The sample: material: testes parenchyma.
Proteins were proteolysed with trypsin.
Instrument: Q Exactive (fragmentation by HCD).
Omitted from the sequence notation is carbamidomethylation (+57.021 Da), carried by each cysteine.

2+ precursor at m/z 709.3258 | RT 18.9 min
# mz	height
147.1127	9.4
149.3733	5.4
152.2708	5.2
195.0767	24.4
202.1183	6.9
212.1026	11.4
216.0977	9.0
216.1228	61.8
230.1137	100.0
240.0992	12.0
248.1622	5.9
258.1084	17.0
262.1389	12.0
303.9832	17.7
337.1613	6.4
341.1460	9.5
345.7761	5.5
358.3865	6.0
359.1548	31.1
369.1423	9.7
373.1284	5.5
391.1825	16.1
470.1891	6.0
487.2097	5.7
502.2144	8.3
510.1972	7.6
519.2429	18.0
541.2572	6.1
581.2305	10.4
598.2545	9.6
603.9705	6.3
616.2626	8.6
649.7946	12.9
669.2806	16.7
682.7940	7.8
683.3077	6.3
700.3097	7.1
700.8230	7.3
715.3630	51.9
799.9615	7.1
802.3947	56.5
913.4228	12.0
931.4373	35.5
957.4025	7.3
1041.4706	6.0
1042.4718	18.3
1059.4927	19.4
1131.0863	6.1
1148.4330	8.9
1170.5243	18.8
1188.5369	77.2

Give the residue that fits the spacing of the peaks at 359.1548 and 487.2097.
For a gap of 128.0549, the match is glutamine (Q), with residue mass 128.0586.

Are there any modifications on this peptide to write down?
No.

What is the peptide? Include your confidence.
  TQEQESPVQEDK	99%

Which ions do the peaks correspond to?
  147.1127 y1
  202.1183 a2
  212.1026 b2-H2O
  230.1137 b2
  240.0992 int(QE-H2O)
  258.1084 int(QE)
  262.1389 y2
  341.1460 b3-H2O
  359.1548 b3
  391.1825 y3
  470.1891 b4-NH3
  487.2097 b4
  502.2144 y4-NH3
  519.2429 y4
  616.2626 b5
  649.7946 y11-H2O++
  715.3630 y6
  802.3947 y7
  913.4228 y8-H2O
  931.4373 y8
  1042.4718 y9-NH3
  1059.4927 y9
  1170.5243 y10-H2O
  1188.5369 y10